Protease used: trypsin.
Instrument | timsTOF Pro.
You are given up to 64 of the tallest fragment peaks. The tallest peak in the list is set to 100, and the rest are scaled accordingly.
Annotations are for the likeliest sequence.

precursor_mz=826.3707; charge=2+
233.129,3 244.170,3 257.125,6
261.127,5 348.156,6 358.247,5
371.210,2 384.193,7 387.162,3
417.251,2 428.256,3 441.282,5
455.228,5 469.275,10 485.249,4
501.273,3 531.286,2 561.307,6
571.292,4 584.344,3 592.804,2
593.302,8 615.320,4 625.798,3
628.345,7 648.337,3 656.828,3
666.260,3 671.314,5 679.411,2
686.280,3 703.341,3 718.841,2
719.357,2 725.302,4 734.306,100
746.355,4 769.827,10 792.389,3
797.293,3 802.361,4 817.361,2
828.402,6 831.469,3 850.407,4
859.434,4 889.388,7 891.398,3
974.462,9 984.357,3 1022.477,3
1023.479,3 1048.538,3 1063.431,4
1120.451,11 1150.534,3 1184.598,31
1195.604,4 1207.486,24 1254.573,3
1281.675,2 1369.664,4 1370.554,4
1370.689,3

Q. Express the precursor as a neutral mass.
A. Mass (neutral) 1650.727 Da, computed as (m/z − 1.00728) × 2.

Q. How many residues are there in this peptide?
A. Residue count: 14.

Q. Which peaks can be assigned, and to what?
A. 734.306 y12 2+, 1207.486 y10, 1120.451 y9, 769.827 y13 2+, 889.388 y7, 348.156 PYS internal, 671.314 y5, 725.302 y12-H2O 2+, 1063.431 y8, 1370.554 y11, 571.292 b6-H2O, 485.249 y3, 802.361 y6, 817.361 precursor-H2O 2+

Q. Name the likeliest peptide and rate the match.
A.
  LAPYSGC[Propionamide]SMGEYFR - 99%